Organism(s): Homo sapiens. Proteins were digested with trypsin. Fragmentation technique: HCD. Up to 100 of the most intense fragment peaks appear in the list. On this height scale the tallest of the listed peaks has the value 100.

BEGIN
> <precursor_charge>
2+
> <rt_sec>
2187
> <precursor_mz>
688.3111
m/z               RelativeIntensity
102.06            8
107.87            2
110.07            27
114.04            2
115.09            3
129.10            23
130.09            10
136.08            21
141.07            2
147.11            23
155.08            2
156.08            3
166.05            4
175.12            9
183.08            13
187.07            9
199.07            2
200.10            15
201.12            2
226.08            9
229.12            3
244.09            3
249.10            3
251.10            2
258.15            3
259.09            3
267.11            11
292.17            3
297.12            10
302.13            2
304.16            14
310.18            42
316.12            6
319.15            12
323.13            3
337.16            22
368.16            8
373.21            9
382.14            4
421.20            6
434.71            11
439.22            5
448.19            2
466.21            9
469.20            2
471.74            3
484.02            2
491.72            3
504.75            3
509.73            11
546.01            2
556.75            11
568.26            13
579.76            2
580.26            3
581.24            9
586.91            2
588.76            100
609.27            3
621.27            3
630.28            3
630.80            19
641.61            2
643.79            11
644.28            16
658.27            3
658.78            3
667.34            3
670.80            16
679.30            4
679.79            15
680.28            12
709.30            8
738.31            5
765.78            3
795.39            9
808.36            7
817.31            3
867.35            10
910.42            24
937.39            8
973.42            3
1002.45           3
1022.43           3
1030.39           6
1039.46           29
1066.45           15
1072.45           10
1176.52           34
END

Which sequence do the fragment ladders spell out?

Precursor m/z 688.3111, charge 2+, neutral mass 1374.608 Da.

Here is the y series, read from the C-terminus and starting from water plus a proton (19.018):
y1 147.11: +128.09 = K
y2 310.18: +163.07 = Y
y3 439.22: +129.04 = perhaps E
y4 568.26: +129.04 = E
y5 667.34: +99.08 = V
y6 795.39: +128.05 = Q
y7 910.42: +115.03 = D
y8 1039.46: +129.04 = E
y9 1176.52: +137.06 = H
Interval from the last y ion to the full peptide (MH+): 199.09 = a gap that fits A + Q (order open)

Here is the b series, read from the N-terminus and starting from a proton (1.007):
b2 200.10: +199.09 = a gap that fits A + Q (order open)
b3 337.16: +137.06 = H
b4 466.21: +129.05 = E
b5 581.24: +115.03 = D
b6 709.30: +128.06 = Q
b7 808.36: +99.06 = V
b8 937.39: +129.03 = E
b9 1066.45: +129.06 = perhaps E
From the end of the b ladder to the whole peptide (MH+, less water): 291.15 = a gap that fits K + Y (order open)

Reading, N- to C-terminus: {199.09}HEDQVE{129.06}YK (unresolved stretches are given as masses).

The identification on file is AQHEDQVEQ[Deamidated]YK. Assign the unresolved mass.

AQ accounts for the 199.09 gap (calc. 199.096).
Q[Deamidated] accounts for the 129.06 gap (calc. 129.043).
Whole peptide: calculated 1374.605 Da, measured 1374.608.

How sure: firm
Peak assignments: y1+ = 147.11 | y2+ = 310.18 | y3+ = 439.22 | y4+ = 568.26 | y5+ = 667.34 | y6+ = 795.39 | y7+ = 910.42 | y8+ = 1039.46 | y9+ = 1176.52 | y9++ = 588.76 | b2+ = 200.10 | b3+ = 337.16 | b4+ = 466.21 | b5+ = 581.24 | b6+ = 709.30 | b7+ = 808.36 | b8+ = 937.39 | b8++ = 469.20 | b9+ = 1066.45 | y1-H2O+ = 129.10 | y1-NH3+ = 130.09 | y2-H2O+ = 292.17 | y8-NH3+ = 1022.43 | y9-H2O++ = 579.76 | y9-NH3++ = 580.26 | y10-H2O++ = 643.79 | y10-NH3++ = 644.28 | b2-NH3+ = 183.08 | b3-H2O+ = 319.15 | b4-H2O+ = 448.19 | precursor-H2O++ = 679.30 | precursor-NH3++ = 679.79 | int(VE-CO) = 201.12 | int(VE) = 229.12 | int(DQ) = 244.09 | int(HE-H2O) = 249.10 | int(EQ[Deamidated]) = 259.09 | int(HE) = 267.11 | int(HED) = 382.14 | immonium E = 102.06 | immonium H = 110.07 | immonium Y = 136.08